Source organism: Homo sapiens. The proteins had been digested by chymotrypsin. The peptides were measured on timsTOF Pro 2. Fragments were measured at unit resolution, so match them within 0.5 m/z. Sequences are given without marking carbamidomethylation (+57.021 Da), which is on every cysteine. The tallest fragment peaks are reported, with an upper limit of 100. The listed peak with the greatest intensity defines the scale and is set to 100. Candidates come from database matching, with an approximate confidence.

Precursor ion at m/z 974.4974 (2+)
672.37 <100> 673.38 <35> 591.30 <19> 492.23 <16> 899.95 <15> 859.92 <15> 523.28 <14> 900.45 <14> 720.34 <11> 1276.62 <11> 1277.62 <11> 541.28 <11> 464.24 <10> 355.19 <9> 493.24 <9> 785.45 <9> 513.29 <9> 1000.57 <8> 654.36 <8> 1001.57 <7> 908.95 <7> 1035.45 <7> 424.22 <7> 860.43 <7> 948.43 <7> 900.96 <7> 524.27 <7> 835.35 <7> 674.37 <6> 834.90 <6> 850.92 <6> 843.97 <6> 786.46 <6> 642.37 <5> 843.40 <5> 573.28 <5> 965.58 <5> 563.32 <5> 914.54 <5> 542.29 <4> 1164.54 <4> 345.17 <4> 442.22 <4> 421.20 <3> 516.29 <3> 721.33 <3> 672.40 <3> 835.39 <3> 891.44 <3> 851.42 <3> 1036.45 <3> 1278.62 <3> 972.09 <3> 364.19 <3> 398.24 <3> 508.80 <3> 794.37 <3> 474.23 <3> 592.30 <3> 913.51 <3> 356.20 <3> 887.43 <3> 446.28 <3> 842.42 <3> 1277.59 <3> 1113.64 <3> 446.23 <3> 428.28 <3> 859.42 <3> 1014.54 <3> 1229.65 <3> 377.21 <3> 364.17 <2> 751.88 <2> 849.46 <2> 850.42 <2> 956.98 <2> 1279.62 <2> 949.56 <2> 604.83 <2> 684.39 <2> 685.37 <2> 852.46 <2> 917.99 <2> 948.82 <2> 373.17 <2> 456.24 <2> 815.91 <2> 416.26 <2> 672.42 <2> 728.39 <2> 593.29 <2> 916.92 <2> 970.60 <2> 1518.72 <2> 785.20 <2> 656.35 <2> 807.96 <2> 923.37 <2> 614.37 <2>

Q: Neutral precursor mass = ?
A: The m/z less the proton mass (1.00728), all multiplied by 2, is 1946.980 Da.

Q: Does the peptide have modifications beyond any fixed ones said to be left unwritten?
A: No.

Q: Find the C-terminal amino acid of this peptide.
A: L/I, that is, leucine or isoleucine.

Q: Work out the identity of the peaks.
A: 364.19: b3, 421.20: b4, 428.28: y4-H2O, 446.28: y4, 464.24: a5, 474.23: b5-H2O, 492.23: b5, 563.32: a6, 573.28: b6-H2O, 591.30: b6, 592.30: b6 M+1, 654.36: y6-H2O, 672.37: y6, 720.34: b7, 721.33: b7 M+1, 785.45: y7, 786.46: y7 M+1, 835.35: b8, 899.95: b17-H2O^2, 913.51: y8, 948.43: b9, 1000.57: y9, 1035.45: b10, 1036.45: b10 M+1, 1113.64: y10, 1276.62: b12, 1277.59: b12 M+1

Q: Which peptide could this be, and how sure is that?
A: {"DFTGAVEDISKIPEQSVL": "99%"}

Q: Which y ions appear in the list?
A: y4, y6, y7, y8, y9 and y10.

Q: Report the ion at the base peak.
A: The peak at m/z 672.37 comes from y6, that is, the last 6 residues (PEQSVL), charge 1+.

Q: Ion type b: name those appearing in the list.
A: b3, b4, b5, b6, b7, b8, b9, b10 and b12.

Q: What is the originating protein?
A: Aspartate aminotransferase, mitochondrial (GOT2, P00505), residues 190 to 207.